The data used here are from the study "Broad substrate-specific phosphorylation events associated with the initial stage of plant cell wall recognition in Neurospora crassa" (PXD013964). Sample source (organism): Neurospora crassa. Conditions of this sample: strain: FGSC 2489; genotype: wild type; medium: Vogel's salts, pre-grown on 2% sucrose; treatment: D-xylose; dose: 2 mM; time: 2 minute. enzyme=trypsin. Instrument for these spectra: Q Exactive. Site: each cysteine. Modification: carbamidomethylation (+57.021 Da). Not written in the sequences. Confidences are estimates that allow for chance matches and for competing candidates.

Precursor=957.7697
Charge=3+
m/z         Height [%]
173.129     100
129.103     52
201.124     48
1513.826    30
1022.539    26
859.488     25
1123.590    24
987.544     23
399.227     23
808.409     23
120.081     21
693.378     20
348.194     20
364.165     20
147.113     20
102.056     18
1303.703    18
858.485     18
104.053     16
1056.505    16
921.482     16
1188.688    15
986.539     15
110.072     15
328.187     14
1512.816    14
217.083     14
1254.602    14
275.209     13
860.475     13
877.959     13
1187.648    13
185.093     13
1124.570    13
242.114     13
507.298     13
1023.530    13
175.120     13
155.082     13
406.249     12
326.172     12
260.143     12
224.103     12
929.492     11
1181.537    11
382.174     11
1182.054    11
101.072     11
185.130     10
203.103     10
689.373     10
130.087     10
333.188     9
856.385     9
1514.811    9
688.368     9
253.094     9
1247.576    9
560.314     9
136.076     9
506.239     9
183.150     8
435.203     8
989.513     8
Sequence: TVFVEHDLDSEDTEMTTIDWTMKK (prob. 0.99)
PTMs: none
Calculated monoisotopic mass: 2870.2990 Da
Precursor mass error: -4.1 ppm
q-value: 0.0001
Protein: Elongation factor 3 (NCU07922, Q7S9Z6)
Residues: 499-522
Taxon: Neurospora crassa
Measured neutral mass: 2870.287 Da
Order not shown by the fragments: T1-V2, V4-D9, S10-M15
Fragment annotation: immonium E (102.056); immonium M (104.053); immonium H (110.072); immonium F (120.081); y1-H2O+ (129.103); y1-NH3+ (130.087); y1+ (147.113); a2+ (173.129); internal TT-H2O (185.093); b2+ (201.124); internal TT (203.103); internal SE (217.083); internal HD (253.094); internal MK (260.143); y2+ (275.209); b3+ (348.194); y3+ (406.249); y4+ (507.298); y5+ (693.378); y6+ (808.409); y14-NH3++ (856.385); y7+ (921.482); y8+ (1022.539); b9+ (1056.505); y9+ (1123.590)